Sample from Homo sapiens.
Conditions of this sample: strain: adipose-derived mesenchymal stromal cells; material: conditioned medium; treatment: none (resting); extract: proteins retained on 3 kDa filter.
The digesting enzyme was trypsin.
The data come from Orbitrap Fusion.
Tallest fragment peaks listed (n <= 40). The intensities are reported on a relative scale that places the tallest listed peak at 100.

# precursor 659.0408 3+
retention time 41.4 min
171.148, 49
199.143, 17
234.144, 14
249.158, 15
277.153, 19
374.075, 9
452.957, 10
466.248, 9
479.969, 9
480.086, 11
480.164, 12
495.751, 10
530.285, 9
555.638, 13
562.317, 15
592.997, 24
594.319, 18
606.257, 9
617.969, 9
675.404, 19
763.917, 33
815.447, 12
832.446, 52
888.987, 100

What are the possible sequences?
VVLHRPNQDQILTNLSK 0.99

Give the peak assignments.
171.148 (a2), 199.143 (b2), 234.144 (y2), 530.285 (b9²⁺), 562.317 (y5), 592.997 (y15³⁺), 594.319 (b10²⁺), 675.404 (y6), 763.917 (y13²⁺), 832.446 (y14²⁺), 888.987 (y15²⁺)